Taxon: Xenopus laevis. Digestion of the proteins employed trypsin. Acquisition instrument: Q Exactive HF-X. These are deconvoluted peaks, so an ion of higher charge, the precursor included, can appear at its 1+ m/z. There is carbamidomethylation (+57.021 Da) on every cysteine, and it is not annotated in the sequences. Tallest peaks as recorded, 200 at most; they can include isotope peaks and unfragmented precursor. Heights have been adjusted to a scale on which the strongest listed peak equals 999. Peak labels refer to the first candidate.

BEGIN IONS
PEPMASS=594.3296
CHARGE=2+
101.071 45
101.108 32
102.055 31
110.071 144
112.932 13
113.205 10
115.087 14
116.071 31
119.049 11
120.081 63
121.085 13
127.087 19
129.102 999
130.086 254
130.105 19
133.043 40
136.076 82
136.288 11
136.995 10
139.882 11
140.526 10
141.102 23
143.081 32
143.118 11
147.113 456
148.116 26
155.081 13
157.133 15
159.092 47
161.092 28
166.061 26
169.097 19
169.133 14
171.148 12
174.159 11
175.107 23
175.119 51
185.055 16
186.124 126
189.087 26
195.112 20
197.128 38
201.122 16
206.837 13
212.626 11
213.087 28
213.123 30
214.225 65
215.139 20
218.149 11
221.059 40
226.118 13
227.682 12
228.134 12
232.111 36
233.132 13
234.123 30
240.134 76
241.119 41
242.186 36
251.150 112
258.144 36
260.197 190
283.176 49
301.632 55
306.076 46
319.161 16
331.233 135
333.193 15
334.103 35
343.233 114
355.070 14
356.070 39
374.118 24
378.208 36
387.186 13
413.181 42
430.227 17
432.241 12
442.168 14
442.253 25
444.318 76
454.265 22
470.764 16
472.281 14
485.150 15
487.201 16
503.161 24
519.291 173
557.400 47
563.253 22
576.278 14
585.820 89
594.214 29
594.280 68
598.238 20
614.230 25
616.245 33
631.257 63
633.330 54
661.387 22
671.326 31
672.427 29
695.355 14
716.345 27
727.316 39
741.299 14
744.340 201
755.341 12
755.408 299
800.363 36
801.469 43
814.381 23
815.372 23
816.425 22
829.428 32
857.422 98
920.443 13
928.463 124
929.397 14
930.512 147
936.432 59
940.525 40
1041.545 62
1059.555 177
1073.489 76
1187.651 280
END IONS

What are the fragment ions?
y1-18 (129.102), y1 (147.113), p (1187.651), y1-17 (130.086), b6 (744.340), y2 (260.197), y9 (1059.555), y8 (930.512), y3 (331.233), b8 (928.463), b7 (857.422), p-17^2 (585.820), y4 (444.318), b2-18 (240.134), b5 (631.257), b9 (1041.545), y5 (557.400), y7 (801.469), b2-17 (241.119), b6-17 (727.316), y2-18 (242.186), b2 (258.144), a1 (101.108), a7 (829.428), imm. E (102.055), y6 (672.427), a6 (716.345), y1 13C (148.116), b5-17 (614.230), int. EEED (503.161), int. EED (374.118), y1-18 13C (130.105), int. EEDI (487.201), b3 (387.186)

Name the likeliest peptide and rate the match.
1. KEEEDIIALK (confident)

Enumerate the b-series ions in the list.
b2, b3, b5, b6, b7, b8 and b9.

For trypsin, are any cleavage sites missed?
After K1; 1 in total.